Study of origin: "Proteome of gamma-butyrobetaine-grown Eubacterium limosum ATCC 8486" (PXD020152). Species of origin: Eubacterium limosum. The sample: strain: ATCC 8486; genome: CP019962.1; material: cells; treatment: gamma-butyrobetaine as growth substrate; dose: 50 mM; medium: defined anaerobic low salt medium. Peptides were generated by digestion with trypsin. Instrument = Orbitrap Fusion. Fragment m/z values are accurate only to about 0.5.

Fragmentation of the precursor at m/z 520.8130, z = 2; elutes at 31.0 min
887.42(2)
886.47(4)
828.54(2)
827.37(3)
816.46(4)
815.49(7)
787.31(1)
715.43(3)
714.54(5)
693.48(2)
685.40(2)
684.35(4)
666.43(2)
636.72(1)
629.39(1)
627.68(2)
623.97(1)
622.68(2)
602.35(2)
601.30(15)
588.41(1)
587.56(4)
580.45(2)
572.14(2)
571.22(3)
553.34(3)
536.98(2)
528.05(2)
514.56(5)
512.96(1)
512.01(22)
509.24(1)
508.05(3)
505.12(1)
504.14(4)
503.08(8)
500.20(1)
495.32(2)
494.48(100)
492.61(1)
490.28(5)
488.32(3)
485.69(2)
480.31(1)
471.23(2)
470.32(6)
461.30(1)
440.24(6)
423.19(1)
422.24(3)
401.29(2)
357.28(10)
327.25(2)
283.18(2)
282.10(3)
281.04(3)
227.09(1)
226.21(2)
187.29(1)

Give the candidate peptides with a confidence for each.
GPATIMLPLK
Probability: 99%

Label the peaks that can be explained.
357.28: y3, 422.24: b5-H2O, 423.19: b5-H2O 13C, 440.24: b5, 470.32: y4, 471.23: y4 13C, 512.01: precursor-H2O(2+), 553.34: b6-H2O, 571.22: b6, 601.30: y5, 602.35: y5 13C, 684.35: b7, 685.40: b7 13C, 714.54: y6, 715.43: y6 13C, 815.49: y7, 816.46: y7 13C, 886.47: y8, 887.42: y8 13C

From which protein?
Uncharacterized protein (ELLFYP34_01772, A0A6N2Z3W4), residues 333 to 342 (other genes whose proteins hold it: 2).

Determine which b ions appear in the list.
b5, b6 and b7.

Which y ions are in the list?
y3, y4, y5, y6, y7 and y8.